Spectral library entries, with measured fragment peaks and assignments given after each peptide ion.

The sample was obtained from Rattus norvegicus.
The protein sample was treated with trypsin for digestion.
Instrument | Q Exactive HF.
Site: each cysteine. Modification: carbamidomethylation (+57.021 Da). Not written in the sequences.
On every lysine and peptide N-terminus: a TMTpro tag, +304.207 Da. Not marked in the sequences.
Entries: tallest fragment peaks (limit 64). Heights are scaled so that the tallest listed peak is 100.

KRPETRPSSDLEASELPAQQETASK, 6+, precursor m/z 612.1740
110.0713(18)
141.1023(8) (int(PA-CO))
169.0972(7) (int(PA))
175.1190(4)
185.0921(3) (int(PS))
186.1238(3)
230.1703(9)
233.1804(4)
240.0981(5)
297.1557(9) (int(PAQ))
305.2144(8) (cleaved tag)
323.2251(15)
388.2880(4)
442.2712(3)
451.3201(20) (y1)
538.3523(26) (y2)
609.3895(11) (y3)
663.3613(5)
710.4380(11) (y4)
737.3642(4)
770.3879(4)
803.3798(4)
824.3928(5)
839.4799(5) (y5)
1038.5861(4) (b13++)
1067.0582(7)
1068.5538(15)
1068.6417(4)
1070.0684(4)
1123.5978(4)
1196.6770(4)
1513.8165(7)
1522.8218(4)
1607.8744(5)
1613.9431(3)
1674.9539(11)
1678.9626(12)
1745.9796(9) (b10-NH3)
1763.0062(37) (b10)
1848.9928(4)
1876.0885(5) (b11)
1977.1381(8) (a12)
1986.0497(4)
1989.0768(5)
1989.1113(4)
2005.1039(5)
2005.1335(42) (b12)
2048.1726(8) (a13)
2076.1697(20) (b13)
2090.0864(3)
2104.1123(10)
2108.1284(10)
2115.0820(4)
2118.1899(3)
2119.0884(3)
2127.1589(4)
2135.2068(13) (a14)
2145.1890(47) (b14-H2O)
2163.2024(26) (b14)
2246.2385(4)
2264.2490(36) (a15)
2274.2310(18) (b15-H2O)
2292.2458(100) (b15)
2405.3193(16) (b16)
Probability: 0.99